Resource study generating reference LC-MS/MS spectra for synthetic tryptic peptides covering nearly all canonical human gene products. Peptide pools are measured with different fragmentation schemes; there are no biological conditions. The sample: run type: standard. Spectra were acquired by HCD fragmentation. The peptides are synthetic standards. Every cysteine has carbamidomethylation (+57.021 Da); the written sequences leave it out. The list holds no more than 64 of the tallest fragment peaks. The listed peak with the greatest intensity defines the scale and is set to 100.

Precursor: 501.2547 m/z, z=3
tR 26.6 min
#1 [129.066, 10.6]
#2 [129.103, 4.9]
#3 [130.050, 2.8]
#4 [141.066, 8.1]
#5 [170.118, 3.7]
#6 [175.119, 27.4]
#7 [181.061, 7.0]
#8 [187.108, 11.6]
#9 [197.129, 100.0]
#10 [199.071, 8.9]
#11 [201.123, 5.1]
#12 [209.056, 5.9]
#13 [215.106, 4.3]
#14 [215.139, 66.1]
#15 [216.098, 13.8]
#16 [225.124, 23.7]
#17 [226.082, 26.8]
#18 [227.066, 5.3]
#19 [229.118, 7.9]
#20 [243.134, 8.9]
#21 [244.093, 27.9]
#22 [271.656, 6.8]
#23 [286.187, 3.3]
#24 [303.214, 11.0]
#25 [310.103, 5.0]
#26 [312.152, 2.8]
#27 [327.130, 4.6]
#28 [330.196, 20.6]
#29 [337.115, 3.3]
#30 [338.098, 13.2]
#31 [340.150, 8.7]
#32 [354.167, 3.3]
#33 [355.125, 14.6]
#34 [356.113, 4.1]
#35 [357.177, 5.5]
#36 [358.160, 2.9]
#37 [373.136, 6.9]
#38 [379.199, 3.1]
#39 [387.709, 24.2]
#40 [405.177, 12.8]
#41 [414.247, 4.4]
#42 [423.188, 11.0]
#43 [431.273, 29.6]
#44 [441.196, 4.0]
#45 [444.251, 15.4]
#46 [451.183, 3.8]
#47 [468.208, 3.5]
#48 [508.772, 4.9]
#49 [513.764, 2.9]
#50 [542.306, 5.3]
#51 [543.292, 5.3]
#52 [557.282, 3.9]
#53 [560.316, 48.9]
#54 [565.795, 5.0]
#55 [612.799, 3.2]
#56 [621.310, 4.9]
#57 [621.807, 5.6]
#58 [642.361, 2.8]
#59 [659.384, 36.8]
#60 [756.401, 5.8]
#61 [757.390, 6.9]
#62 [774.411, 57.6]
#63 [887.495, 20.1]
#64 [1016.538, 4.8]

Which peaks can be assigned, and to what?
175.119	y1
201.123	int LD-CO
215.139	a2
216.098	int EN-CO
225.124	b2-H2O
226.082	int EN-H2O
229.118	int LD
243.134	b2
244.093	int EN
271.656	y4-H2O 2+
286.187	y2-NH3
303.214	y2
330.196	y5 2+
340.150	int ELD-H2O
354.167	b3-H2O
355.125	int ENE-H2O
357.177	int LEN
358.160	int ELD
373.136	int ENE
379.199	y6-NH3 2+
387.709	y6 2+
414.247	y3-NH3
431.273	y3
444.251	y7 2+
468.208	b4-H2O
508.772	y8 2+
542.306	y4-H2O
543.292	y4-NH3
557.282	y9-NH3 2+
560.316	y4
565.795	y9 2+
621.310	y10-H2O 2+
621.807	y10-NH3 2+
642.361	y5-NH3
659.384	y5
756.401	y6-H2O
757.390	y6-NH3
774.411	y6
887.495	y7
1016.538	y8

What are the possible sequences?
ELENELDVEQKR
Assignment confidence: high, 99%